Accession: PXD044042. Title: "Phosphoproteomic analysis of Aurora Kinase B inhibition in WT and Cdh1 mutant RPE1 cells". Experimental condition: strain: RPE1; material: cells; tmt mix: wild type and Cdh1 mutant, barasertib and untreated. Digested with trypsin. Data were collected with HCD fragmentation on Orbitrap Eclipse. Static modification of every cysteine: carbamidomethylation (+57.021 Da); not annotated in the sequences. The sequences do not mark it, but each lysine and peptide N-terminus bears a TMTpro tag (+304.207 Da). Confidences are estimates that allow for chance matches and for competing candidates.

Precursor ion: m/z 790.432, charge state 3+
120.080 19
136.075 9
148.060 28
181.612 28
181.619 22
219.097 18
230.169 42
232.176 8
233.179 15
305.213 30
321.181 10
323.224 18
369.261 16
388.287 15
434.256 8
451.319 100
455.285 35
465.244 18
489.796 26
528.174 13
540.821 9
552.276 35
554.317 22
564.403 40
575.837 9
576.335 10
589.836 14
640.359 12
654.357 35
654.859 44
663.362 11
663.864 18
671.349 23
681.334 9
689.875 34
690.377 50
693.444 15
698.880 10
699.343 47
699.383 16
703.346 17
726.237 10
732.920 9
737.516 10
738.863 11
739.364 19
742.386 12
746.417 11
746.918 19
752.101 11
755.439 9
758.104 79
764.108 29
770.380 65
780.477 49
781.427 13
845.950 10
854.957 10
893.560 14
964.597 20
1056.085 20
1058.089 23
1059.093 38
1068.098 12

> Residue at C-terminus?
Lysine (K)

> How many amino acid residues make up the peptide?
It contains 13 residues.

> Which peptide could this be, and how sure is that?
KGDS(+79.97)EAEALSEIK, 99%

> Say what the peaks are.
intact tag 305.213 | b1++ 369.261 | y1 451.319 | b3++ 455.285 | b4-H3PO4++ 489.796 | b5-H3PO4++ 554.317 | y2 564.403 | b6-H3PO4++ 589.836 | b7-H3PO4++ 654.357 | b7-H3PO4++ iso1 654.859 | b8-H3PO4++ 689.875 | b8-H3PO4++ iso1 690.377 | y3 693.444 | b7++ 703.346 | b1 737.516 | b8++ 738.863 | b8++ iso1 739.364 | b9-H3PO4++ 746.417 | b9-H3PO4++ iso1 746.918 | y4 780.477 | y5 893.560 | y6 964.597

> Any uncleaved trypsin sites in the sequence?
The chain stayed uncut after K1, which makes 1.

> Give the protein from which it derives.
FK506-binding protein 15 (FKBP15, Q5T1M5), residues 1009 to 1021.

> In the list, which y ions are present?
y1, y2, y3, y4, y5 and y6.